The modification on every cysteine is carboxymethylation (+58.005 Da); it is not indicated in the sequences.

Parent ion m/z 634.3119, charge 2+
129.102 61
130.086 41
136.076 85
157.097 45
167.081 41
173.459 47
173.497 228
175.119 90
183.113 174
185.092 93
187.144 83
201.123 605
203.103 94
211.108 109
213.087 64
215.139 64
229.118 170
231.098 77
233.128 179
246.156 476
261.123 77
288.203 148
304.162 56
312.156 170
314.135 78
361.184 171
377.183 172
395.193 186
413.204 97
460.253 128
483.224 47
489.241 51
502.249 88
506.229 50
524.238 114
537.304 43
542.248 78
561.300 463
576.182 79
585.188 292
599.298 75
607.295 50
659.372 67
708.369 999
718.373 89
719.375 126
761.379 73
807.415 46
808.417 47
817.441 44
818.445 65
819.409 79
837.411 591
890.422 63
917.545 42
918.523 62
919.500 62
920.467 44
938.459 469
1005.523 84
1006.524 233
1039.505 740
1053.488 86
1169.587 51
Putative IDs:
  EVTTEFTVDAR	0.99
Modifications: none; Formula: C54H86N14O21; Mass error: +0.0 ppm; Matched intensity: 59%; Bond coverage: 9 of 10; Neutral mass: 1266.609 Da; Order not fixed by the main ion series: E1-V2
Peak identities:
m/z 175.119: y1
m/z 185.092: internal TT-H2O
m/z 201.123: a2
m/z 203.103: internal TT
m/z 211.108: b2-H2O
m/z 213.087: internal TE-H2O
m/z 229.118: b2
m/z 231.098: internal TE
m/z 246.156: y2
m/z 312.156: b3-H2O
m/z 361.184: y3
m/z 413.204: b4-H2O
m/z 460.253: y4
m/z 542.248: b5-H2O
m/z 561.300: y5
m/z 708.369: y6
m/z 837.411: y7
m/z 938.459: y8
m/z 1039.505: y9

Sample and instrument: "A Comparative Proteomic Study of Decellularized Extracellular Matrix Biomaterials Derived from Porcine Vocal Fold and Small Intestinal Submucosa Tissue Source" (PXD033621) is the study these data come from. The sample material stems from Sus scrofa. Recorded for this sample: material: vocal fold; treatment: native (not decellularized). The proteins had been digested by trypsin. Acquisition instrument: Orbitrap Fusion.